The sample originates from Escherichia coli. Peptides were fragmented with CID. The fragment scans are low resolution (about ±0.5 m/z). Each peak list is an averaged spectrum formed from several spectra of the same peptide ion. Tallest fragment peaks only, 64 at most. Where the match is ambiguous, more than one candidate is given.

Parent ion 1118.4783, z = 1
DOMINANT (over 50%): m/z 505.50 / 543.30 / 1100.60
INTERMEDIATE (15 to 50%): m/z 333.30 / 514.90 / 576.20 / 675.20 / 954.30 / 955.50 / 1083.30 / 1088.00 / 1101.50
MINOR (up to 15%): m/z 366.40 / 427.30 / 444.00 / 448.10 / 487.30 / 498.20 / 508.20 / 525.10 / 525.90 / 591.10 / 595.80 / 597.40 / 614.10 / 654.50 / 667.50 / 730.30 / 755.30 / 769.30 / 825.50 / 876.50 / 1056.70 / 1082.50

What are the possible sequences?
#1 C[+39.9949]VSNVAGDGEK 99%

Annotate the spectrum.
1100.60 -> prec-H2O; 543.30 -> b5; 576.20 -> y6; 333.30 -> y3; 675.20 -> y7; 954.30 -> b10-H2O; 444.00 -> b4; 614.10 -> b6; 448.10 -> y4; 487.30 -> y5-H2O; 876.50 -> y9; 525.10 -> b5-H2O

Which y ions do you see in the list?
y3, y4, y6, y7 and y9.

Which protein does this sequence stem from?
Isoleucine--tRNA ligase (ileS, P00956), residues 924 to 934.

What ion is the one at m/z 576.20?
Assignment for m/z 576.20: y6, i.e. the last 6 residues (AGDGEK), charge 1+.

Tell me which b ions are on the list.
b4, b5 and b6.